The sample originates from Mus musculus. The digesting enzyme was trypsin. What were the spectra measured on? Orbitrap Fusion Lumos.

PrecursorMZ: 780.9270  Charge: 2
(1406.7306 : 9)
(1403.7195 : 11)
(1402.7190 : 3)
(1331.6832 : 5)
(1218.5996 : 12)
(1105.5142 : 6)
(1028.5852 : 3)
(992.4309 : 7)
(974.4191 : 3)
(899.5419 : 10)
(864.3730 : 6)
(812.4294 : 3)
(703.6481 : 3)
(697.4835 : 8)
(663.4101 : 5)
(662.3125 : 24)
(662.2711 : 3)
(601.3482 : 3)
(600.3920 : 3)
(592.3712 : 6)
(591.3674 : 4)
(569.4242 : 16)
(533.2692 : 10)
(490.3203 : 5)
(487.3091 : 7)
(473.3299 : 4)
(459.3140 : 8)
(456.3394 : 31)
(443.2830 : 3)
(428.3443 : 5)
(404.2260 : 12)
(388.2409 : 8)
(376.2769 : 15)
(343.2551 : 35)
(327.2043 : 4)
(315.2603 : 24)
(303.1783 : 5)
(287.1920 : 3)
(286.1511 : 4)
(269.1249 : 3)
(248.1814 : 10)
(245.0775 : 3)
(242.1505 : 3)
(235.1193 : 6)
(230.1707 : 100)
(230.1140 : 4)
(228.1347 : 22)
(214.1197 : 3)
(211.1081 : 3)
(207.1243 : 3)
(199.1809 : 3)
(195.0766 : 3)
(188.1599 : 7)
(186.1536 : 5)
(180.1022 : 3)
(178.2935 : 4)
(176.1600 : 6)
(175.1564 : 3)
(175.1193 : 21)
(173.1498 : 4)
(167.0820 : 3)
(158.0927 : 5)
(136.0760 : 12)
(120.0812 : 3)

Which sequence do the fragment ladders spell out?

With m/z 780.9270 and charge 2+, the precursor has a neutral mass of 1559.839 Da.

The y series is read from the C-terminus and starts from water plus a proton (19.018):
y1 175.1193: +156.1015 = R
y2 303.1783: +128.0590 = Q
y3 404.2260: +101.0477 = T
y4 533.2692: +129.0432 = E
y5 662.3125: +129.0433 = E
y7 864.3730: +202.0605 = maybe A + M, or D + S; order not shown
y8 992.4309: +128.0579 = Q
y9 1105.5142: +113.0833 = L/I
y10 1218.5996: +113.0854 = L/I
From the end of the y ladder to the whole peptide (MH+): 342.25 = L/I with the terminal +229.16

From a start of one proton (1.007), the b ions read from the N-terminal end:
b1 343.2551: +342.2478 = L/I with the terminal +229.16
b2 456.3394: +113.0843 = L/I
b3 569.4242: +113.0848 = L/I
b4 697.4835: +128.0593 = Q
b6 899.5419: +202.0584 = maybe A + M, or D + S; order not shown
b7 1028.5852: +129.0433 = E

These steps get as far as (tmt)-LLLQ<202.0584>EETQR, leaving the gaps open. Leu and Ile weigh the same, so both are written L.

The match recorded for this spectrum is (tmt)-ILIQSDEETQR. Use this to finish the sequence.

202.0584 Da is SD, whose residues add up to 202.059.
Calculated mass 1559.836 Da; observed 1559.839 Da.

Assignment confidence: secure
Peaks accounted for: 158.0927 -> y1-NH3 | 175.1193 -> y1 | 230.1140 -> int. TQ | 230.1707 -> whole tag | 242.1505 -> int. IQ | 245.0775 -> int. DE | 286.1511 -> y2-NH3 | 303.1783 -> y2 | 315.2603 -> a1 | 343.2551 -> b1 | 404.2260 -> y3 | 428.3443 -> a2 | 456.3394 -> b2 | 533.2692 -> y4 | 569.4242 -> b3 | 662.3125 -> y5 | 697.4835 -> b4 | 864.3730 -> y7 | 899.5419 -> b6 | 974.4191 -> y8-H2O | 992.4309 -> y8 | 1028.5852 -> b7 | 1105.5142 -> y9 | 1218.5996 -> y10